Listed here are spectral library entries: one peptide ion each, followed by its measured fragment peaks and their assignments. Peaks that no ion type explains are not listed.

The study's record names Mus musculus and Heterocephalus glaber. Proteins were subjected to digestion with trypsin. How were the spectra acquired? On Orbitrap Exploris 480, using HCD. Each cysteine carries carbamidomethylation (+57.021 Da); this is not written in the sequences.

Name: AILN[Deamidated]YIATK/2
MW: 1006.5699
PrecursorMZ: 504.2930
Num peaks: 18
129.103 10 y1-H2O
130.087 4 y1-NH3
136.076 4 immonium Y
147.113 8 y1
157.134 100 a2
185.129 37 b2
248.161 9 y2
251.103 6 internal N[Deamidated]Y-CO
279.098 9 internal N[Deamidated]Y
319.198 28 y3
392.182 17 internal LN[Deamidated]Y
432.283 19 y4
463.218 11 internal N[Deamidated]YIA
595.347 20 y5
692.366 5 y6-H2O
710.373 59 y6
805.447 6 y7-H2O
823.458 62 y7
Match confidence: almost certain, 99%

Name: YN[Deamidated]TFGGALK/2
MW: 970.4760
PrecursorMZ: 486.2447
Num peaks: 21
120.081 7 immonium F
129.102 15 y1-H2O
130.086 3 y1-NH3
136.076 100 immonium Y
147.113 8 y1
217.084 2 internal N[Deamidated]T
260.197 5 y2
261.088 2 b2-H2O
262.071 3 b2-NH3
262.118 3 internal FGG
279.099 7 b2
331.233 3 y3
333.156 5 internal FGGA
362.135 2 b3-H2O
388.257 5 y4
421.172 2 internal N[Deamidated]TFG
445.278 20 y5
592.345 19 y6
693.395 18 y7
790.414 5 y8-H2O
808.421 42 y8
Match confidence: almost certain, 99%

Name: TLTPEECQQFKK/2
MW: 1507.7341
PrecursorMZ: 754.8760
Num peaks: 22
129.102 27 y1-H2O
147.113 11 y1
171.113 5 internal TP-CO
187.144 90 a2
199.108 16 internal TP
215.139 80 b2
227.103 16 internal PE
275.207 13 y2
316.187 18 b3
356.146 10 internal PEE
422.277 10 y3
548.762 9 y8++
588.776 9 y9-NH3++
597.285 89 y9++
638.807 8 y10-H2O++
647.810 43 y10++
772.295 13 internal PEECQQ
838.428 19 y6
967.469 20 y7
1096.519 27 y8
1193.564 100 y9
1294.619 17 y10
Match confidence: almost certain, 99%